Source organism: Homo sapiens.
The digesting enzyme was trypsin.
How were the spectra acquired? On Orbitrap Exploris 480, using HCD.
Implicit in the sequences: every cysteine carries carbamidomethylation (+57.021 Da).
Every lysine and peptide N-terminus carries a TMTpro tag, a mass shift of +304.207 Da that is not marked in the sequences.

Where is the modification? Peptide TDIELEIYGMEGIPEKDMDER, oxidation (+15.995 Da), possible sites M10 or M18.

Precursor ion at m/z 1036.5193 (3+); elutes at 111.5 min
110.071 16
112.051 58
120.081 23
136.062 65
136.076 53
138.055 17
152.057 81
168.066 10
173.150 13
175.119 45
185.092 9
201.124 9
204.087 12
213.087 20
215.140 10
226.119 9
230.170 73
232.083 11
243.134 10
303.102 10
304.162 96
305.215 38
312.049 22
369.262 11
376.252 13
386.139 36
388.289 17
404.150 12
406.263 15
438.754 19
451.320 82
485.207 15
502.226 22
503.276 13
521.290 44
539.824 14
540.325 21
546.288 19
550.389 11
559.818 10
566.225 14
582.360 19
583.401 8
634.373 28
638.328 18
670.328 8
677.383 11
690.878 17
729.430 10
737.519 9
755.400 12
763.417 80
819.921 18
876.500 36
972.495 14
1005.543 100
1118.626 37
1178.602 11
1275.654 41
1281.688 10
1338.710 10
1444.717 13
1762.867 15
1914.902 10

The observation of y(4) at 566.225 and y(8)^2 at 670.328 is consistent with M18 and inconsistent with M10. Assigned site M18: TDIELEIYGMEGIPEKDM[Oxidation]DER.

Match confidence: confident, 98%
Fragment ions: 136.076 (Y immonium); 175.119 (y(1)); 304.162 (y(2)); 305.215 (whole tag); 406.263 (b(1)); 502.226 (y(4)-64); 503.276 (b(2)-18); 521.290 (b(2)); 566.225 (y(4)); 634.373 (b(3)); 638.328 (y(8)-64^2); 670.328 (y(8)^2); 677.383 (internal-EKD); 763.417 (b(4)); 876.500 (b(5)); 1005.543 (b(6)); 1118.626 (b(7)); 1178.602 (y(7)-64); 1275.654 (y(8)-64); 1281.688 (b(8)); 1338.710 (b(9)); 1762.867 (y(13)-64)